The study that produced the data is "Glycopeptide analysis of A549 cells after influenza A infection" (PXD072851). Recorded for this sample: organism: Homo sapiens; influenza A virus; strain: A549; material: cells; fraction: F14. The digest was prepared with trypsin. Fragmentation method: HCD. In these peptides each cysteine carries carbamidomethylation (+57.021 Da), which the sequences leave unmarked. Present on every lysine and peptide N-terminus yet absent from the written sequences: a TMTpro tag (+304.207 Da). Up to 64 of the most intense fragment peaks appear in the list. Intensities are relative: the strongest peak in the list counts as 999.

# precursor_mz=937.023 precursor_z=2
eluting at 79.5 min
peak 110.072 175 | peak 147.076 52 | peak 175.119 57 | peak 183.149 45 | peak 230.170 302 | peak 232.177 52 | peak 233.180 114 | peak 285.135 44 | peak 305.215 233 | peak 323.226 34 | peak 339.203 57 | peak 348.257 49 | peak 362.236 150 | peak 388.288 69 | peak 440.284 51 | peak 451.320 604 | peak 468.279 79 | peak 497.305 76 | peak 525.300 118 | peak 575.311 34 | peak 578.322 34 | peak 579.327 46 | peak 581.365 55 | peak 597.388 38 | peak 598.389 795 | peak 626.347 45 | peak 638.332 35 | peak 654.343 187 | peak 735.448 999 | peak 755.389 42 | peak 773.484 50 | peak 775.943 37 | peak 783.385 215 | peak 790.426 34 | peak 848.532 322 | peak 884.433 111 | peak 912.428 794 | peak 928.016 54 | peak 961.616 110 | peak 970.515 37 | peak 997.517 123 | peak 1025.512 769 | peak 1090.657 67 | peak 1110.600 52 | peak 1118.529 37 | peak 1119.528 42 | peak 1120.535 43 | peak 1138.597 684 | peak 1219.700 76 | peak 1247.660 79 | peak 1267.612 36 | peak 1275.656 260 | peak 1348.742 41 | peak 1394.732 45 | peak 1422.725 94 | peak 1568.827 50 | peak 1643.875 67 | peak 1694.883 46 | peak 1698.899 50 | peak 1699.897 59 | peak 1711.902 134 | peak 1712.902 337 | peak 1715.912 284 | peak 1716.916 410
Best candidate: GYEEEIIHFK
Confidence: very high
Close rivals: none
Theoretical neutral mass: 1872.0278 Da | Matched intensity: 72% | Bonds covered: 9 of 9 | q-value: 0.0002 | Protein: DNA repair protein RAD50 (RAD50, Q92878) | Protein positions: 1080-1089 | Measured neutral mass: 1872.031 Da
Fragment assignments: 110.072 [immonium H], 285.135 [int HF], 305.215 [cleaved tag], 362.236 [b1], 451.320 [y1], 497.305 [a2], 525.300 [b2], 581.365 [y2-NH3], 598.389 [y2], 626.347 [a3], 638.332 [b8²⁺], 654.343 [b3], 735.448 [y3], 755.389 [a4], 783.385 [b4], 848.532 [y4], 884.433 [a5], 912.428 [b5], 928.016 [p-H2O²⁺], 961.616 [y5], 997.517 [a6], 1025.512 [b6], 1090.657 [y6], 1110.600 [a7], 1138.597 [b7], 1219.700 [y7], 1247.660 [a8], 1275.656 [b8], 1348.742 [y8], 1394.732 [a9], 1422.725 [b9]